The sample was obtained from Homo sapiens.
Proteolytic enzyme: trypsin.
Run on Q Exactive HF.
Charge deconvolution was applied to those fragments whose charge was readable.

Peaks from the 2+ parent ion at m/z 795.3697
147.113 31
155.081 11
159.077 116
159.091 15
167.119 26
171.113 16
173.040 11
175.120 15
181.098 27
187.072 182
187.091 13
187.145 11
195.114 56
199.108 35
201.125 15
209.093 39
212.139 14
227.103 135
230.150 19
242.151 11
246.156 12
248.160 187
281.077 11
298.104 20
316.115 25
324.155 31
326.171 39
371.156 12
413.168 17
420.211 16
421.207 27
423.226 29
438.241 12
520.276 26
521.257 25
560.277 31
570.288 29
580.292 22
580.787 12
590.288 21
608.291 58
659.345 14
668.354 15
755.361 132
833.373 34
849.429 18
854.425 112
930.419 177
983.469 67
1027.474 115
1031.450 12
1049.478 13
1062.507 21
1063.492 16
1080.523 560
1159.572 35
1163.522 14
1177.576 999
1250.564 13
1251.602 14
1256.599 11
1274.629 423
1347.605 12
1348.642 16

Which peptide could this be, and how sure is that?
GEEPPPEVFSTGDTK
Est. probability: 99%

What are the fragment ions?
y1 = 147.113, a2 = 159.077, internal PP-CO = 167.119, b2 = 187.072, internal PP = 195.114, internal EP-CO = 199.108, internal EP-H2O = 209.093, internal EP = 227.103, y2-H2O = 230.150, y2 = 248.160, b3-H2O = 298.104, b3 = 316.115, internal EPP = 324.155, internal PEV = 326.171, b4 = 413.168, y4 = 420.211, internal EPPP = 421.207, internal PPEV = 423.226, internal PPPEV = 520.276, y5 = 521.257, internal PEVFS = 560.277, y11-H2O 2+ = 580.292, y6 = 608.291, y7 = 755.361, y8 = 854.425, y9 = 983.469, y10-H2O = 1062.507, y10-NH3 = 1063.492, y10 = 1080.523, y11-H2O = 1159.572, y11 = 1177.576, y12 = 1274.629

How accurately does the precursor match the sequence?
The deviation from the calculated m/z of 795.3701 is -0.5 ppm.